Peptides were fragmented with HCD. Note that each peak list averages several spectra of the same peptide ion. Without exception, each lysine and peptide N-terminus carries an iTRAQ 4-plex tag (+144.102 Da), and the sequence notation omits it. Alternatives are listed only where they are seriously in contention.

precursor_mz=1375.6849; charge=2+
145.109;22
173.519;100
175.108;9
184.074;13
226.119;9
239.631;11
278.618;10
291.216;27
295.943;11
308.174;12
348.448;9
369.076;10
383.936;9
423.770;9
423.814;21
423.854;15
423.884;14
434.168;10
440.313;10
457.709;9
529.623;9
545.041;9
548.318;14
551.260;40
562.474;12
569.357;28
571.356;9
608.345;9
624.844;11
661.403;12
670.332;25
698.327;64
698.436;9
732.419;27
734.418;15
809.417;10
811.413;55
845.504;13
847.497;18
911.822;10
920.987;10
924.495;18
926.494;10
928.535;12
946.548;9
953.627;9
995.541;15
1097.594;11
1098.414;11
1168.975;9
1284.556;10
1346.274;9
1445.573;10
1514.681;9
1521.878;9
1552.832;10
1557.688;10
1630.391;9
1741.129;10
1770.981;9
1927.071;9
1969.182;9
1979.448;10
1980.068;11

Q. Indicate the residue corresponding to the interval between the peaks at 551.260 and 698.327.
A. Gap of 147.067 observed, consistent with residue mass 147.068 for phenylalanine (F).

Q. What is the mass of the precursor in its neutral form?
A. Neutral mass: 2749.355 Da; formula: (m/z − 1.00728) × 2.

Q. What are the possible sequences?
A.
1. YNEFLLAYEAGDMLEWIQEK | high, 99%

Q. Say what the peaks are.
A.
mz,ion
145.11,tag ion
291.22,y1
308.17,b1
548.32,y3
551.26,b3
661.40,y4
670.33,a4
698.33,b4
811.41,b5
924.50,b6
995.54,b7